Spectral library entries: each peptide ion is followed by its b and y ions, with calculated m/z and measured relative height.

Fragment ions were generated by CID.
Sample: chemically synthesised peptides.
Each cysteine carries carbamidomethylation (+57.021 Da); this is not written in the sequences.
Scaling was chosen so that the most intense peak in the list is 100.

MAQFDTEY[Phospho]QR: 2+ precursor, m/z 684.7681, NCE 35
203.085	3	b2
303.178	12	y2
331.143	40	b3
388.652	6	y5++
446.166	4	y6++
478.212	21	b4
519.700	2	y7++
546.207	50	y3
583.729	40	y8++
593.239	31	b5
619.248	24	y9++
675.250	41	y4
694.286	3	b6
776.297	79	y5
823.329	10	b7
891.324	88	y6
1038.393	100	y7
1066.359	5	b8
1166.451	1	y8
1194.417	3	b9
1237.489	2	y9

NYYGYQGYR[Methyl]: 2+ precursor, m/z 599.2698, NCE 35
189.135	6	y1
269.143	3	y4++
278.114	21	b2
352.198	5	y2
379.185	3	y6++
409.219	15	y3
441.177	34	b3
460.717	27	y7++
498.198	6	b4
537.278	14	y4
542.248	13	y8++
661.262	5	b5
700.341	10	y5
757.363	56	y6
789.320	9	b6
846.342	1	b7
920.426	100	y7
1009.405	3	b8

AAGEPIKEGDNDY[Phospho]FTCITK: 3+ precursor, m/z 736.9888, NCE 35
329.146	7	b4
521.275	2	y4
539.282	1	b6
564.228	1	y8++
599.273	1	b12++
621.249	4	y9++
622.323	3	y5
707.273	2	y11++
720.788	4	b13++
769.391	4	y6
771.795	1	y12++
835.842	3	y13++
892.384	3	y14++
940.910	100	y15++
968.468	2	b10
981.403	1	b17++
1005.432	3	y16++
1012.421	3	y7
1031.927	2	b18++
1033.943	24	y17++
1069.461	1	y18++

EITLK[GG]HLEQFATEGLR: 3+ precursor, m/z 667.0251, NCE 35
243.134	7	b2
288.203	4	y2
344.182	3	b3
345.224	26	y3
397.214	3	y7++
418.735	5	b6++
457.266	7	b4
461.243	7	y8++
474.267	29	y4
475.277	7	b7++
525.764	3	y9++
539.798	14	b8++
575.315	100	y5
582.306	14	y10++
603.828	18	b9++
646.352	61	y6
650.836	30	y11++
677.362	5	b10++
699.404	5	b5
712.880	19	b11++
763.404	9	b12++
771.905	31	y12++
793.420	48	y7
828.447	26	y13++
836.462	5	b6
856.436	4	b14++
878.971	54	y14++
912.978	4	b15++
921.479	23	y8
935.513	3	y15++
949.547	4	b7
1050.521	6	y9
1078.589	5	b8
1163.605	2	y10

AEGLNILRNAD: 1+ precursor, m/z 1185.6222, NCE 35
475.226	1	y4
588.310	2	y5
598.320	4	b6
701.394	3	y6
711.404	2	b7
815.437	2	y7
867.505	15	b8
928.521	2	y8
981.548	15	b9
985.543	100	y9
1052.585	34	b10

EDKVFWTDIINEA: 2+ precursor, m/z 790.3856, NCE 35
333.140	20	y3
373.172	6	b3
403.198	1	b6++
446.225	16	y4
472.240	17	b4
559.309	10	y5
567.777	2	b9++
619.309	35	b5
624.319	4	b10++
668.351	6	y11++
674.336	19	y6
681.340	6	b11++
725.864	6	y12++
745.862	100	b12++
775.383	36	y7
805.388	23	b6
906.436	20	b7
961.463	51	y8
1021.463	20	b8
1108.531	29	y9
1134.547	27	b9
1207.599	6	y10
1247.631	43	b10
1335.694	1	y11
1361.674	14	b11

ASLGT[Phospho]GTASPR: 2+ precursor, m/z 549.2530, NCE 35
175.119	7	y1
266.148	2	y5++
272.160	46	b3
294.659	5	y6++
329.182	7	b4
359.204	51	y3
385.166	2	y7++
413.676	3	y8++
430.241	40	y4
470.218	83	y9++
510.196	25	b5
513.734	22	y10++
531.289	100	y5
567.217	4	b6
588.310	34	y6
668.265	11	b7
739.302	11	b8
769.324	9	y7
826.334	45	b9
923.387	3	b10
939.430	5	y9

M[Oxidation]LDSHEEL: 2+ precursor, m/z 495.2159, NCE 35
261.145	13	y2
365.147	4	b6++
376.154	6	b3
390.187	5	y3
421.698	5	y7++
429.669	75	b7++
463.186	100	b4
527.246	2	y4
600.245	5	b5
614.278	11	y5
729.305	51	y6
842.389	4	y7
858.330	26	b7